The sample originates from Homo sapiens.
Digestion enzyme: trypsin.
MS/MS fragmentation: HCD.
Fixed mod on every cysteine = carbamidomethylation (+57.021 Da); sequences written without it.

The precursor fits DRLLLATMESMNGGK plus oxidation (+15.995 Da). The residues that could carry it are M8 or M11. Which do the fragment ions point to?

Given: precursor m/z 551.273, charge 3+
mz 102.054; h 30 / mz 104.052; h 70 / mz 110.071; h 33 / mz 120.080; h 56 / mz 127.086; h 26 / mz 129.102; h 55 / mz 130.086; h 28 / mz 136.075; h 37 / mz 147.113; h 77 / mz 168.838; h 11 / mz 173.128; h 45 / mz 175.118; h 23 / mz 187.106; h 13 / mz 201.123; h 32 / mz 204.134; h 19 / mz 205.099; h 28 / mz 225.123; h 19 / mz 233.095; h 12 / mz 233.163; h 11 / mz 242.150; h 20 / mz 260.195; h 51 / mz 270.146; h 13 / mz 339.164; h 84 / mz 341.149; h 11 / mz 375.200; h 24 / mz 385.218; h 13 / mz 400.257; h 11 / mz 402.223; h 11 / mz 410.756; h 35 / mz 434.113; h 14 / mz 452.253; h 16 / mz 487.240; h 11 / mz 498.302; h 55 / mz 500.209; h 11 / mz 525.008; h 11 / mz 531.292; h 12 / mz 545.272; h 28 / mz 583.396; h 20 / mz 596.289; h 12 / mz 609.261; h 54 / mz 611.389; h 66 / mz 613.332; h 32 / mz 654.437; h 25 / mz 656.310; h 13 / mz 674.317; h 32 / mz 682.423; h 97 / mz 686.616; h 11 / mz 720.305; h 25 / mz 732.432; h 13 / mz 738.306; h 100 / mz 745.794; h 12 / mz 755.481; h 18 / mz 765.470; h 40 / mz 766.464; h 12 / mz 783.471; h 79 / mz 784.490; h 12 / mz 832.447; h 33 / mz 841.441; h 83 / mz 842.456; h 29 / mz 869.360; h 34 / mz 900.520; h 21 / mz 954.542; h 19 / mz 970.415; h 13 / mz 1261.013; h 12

The ions y6 at 609.261 and y7 at 738.306 fit M11 and not M8. The modified residue is M11: DRLLLATMESM[Oxidation]NGGK.

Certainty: 0.99
Peak labels:
738.31: y7
682.42: b6
783.47: b7
147.11: y1
104.05: imm(M)
611.39: b5
498.30: b4
129.10: y1-H2O
609.26: y6
102.05: imm(E)
205.10: int(TM-CO)
130.09: y1-NH3
545.27: p-H2O^3+
375.20: y4
204.13: y2
755.48: a7
385.22: b3
187.11: y2-NH3
233.10: int(TM)